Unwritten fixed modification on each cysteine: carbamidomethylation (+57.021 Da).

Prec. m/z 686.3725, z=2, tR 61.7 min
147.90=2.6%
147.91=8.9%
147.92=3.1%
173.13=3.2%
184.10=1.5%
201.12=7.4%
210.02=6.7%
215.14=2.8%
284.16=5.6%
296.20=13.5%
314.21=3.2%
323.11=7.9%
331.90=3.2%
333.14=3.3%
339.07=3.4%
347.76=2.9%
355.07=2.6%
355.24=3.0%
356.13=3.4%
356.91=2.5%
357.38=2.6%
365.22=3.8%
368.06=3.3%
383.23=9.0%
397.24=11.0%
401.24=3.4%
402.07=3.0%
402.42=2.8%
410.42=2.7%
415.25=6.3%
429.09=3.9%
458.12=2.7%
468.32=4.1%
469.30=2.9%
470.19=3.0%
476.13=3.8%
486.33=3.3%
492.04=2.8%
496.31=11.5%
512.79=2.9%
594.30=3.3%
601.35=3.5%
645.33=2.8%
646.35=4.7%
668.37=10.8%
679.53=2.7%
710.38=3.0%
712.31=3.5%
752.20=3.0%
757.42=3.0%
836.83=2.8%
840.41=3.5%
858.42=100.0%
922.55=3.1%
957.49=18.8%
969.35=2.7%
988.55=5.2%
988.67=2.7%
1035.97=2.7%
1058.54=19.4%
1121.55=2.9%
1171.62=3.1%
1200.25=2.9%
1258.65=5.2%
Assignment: LSLTVPDEQIEK (50%) / LSLTVPDEQLEK (50%)
The sequence fits with Ile and with Leu.
Neutral mass: 1370.730 Da
Fragment assignments under the best match: y5 at 646.35, y7 at 858.42, y8 at 957.49, y9 at 1058.54, y10 at 1171.62, y11 at 1258.65, b2 at 201.12, b3 at 314.21, b4 at 415.25, y7-H2O at 840.41, b3-H2O at 296.20, b4-H2O at 397.24, b5-H2O at 496.31, a2 at 173.13, int LT at 215.14, int SLTV at 401.24, int PDEQ at 470.19, int PDEQIE at 712.31

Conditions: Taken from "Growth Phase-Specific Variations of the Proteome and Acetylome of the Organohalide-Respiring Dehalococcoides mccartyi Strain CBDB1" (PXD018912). Sample species: Dehalococcoides mccartyi CBDB1. Recorded for this sample: strain: CBDB1; material: cells; medium: carbonate-buffered synthetic medium with acetate, hydrogen and 1,2,3-trichlorobenzene. Protease for the digest: trypsin.